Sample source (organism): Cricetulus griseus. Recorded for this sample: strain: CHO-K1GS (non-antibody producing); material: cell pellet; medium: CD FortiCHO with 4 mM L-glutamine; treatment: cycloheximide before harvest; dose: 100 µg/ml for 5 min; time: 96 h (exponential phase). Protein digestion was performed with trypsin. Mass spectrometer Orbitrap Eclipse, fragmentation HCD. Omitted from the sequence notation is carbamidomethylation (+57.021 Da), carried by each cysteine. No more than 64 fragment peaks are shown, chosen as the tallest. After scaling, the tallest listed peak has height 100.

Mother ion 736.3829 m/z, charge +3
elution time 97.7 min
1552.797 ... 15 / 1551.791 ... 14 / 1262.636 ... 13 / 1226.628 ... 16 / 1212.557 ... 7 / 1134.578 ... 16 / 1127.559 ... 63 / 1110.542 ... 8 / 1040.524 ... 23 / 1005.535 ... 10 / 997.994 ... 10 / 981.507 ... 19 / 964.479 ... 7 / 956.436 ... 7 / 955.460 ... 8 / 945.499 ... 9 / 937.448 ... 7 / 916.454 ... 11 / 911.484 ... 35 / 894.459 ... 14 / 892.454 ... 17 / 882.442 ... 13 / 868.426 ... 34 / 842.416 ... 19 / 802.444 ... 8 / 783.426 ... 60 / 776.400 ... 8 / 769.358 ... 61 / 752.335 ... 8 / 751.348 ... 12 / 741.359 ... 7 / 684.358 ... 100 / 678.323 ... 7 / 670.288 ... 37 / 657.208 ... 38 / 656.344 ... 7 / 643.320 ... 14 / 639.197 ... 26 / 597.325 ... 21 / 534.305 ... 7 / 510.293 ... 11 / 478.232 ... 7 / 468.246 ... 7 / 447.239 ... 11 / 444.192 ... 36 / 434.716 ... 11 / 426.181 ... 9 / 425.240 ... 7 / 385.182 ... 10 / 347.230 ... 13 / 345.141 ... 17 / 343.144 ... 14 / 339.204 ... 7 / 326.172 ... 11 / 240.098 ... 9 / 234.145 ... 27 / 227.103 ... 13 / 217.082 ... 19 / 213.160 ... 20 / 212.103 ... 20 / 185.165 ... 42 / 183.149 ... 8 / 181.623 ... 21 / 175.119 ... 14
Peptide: LVPNMTPEVVSEQVSSYLSK, 99%
Modified residues: none; Molecular formula: C97H159N23O33S; Monoisotopic mass: 2206.1191 Da; Share of listed intensity explained: 62%; Protein: Cytosolic non-specific dipeptidase (Cndp2, G3I692); Residues: 344-363; Precursor neutral mass: 2206.127 Da
Fragment ions:
1552.797 ... 15 "y_14 iso1" / 1551.791 ... 14 "y_14" / 1262.636 ... 13 "unknown" / 1226.628 ... 16 "y_11" / 1212.557 ... 7 "unknown" / 1134.578 ... 16 "unknown" / 1127.559 ... 63 "y_10" / 1110.542 ... 8 "y_10-NH3" / 1040.524 ... 23 "y_9" / 1005.535 ... 10 "unknown" / 997.994 ... 10 "y_18^2" / 981.507 ... 19 "b_9" / 964.479 ... 7 "b_9-NH3" / 956.436 ... 7 "unknown" / 955.460 ... 8 "unknown" / 945.499 ... 9 "unknown" / 937.448 ... 7 "unknown" / 916.454 ... 11 "unknown" / 911.484 ... 35 "y_8" / 894.459 ... 14 "y_8-NH3" / 892.454 ... 17 "unknown" / 882.442 ... 13 "b_8" / 868.426 ... 34 "unknown" / 842.416 ... 19 "unknown" / 802.444 ... 8 "unknown" / 783.426 ... 60 "y_7" / 776.400 ... 8 "y_14^2" / 769.358 ... 61 "unknown" / 752.335 ... 8 "unknown" / 751.348 ... 12 "unknown" / 741.359 ... 7 "unknown" / 684.358 ... 100 "y_6" / 678.323 ... 7 "unknown" / 670.288 ... 37 "internal-PNMTPE" / 657.208 ... 38 "unknown" / 656.344 ... 7 "b_6" / 643.320 ... 14 "unknown" / 639.197 ... 26 "unknown" / 597.325 ... 21 "y_5" / 534.305 ... 7 "unknown" / 510.293 ... 11 "y_4" / 478.232 ... 7 "unknown" / 468.246 ... 7 "unknown" / 447.239 ... 11 "y_8-H2O^2" / 444.192 ... 36 "internal-PNMT" / 434.716 ... 11 "unknown" / 426.181 ... 9 "unknown" / 425.240 ... 7 "internal-PEVV" / 385.182 ... 10 "unknown" / 347.230 ... 13 "y_3" / 345.141 ... 17 "internal-SEQ" / 343.144 ... 14 "internal-PNM" / 339.204 ... 7 "unknown" / 326.172 ... 11 "internal-PEV" / 240.098 ... 9 "unknown" / 234.145 ... 27 "y_2" / 227.103 ... 13 "internal-PE" / 217.082 ... 19 "internal-SE" / 213.160 ... 20 "b_2" / 212.103 ... 20 "internal-PN" / 185.165 ... 42 "a_2" / 183.149 ... 8 "unknown" / 181.623 ... 21 "unknown" / 175.119 ... 14 "unknown"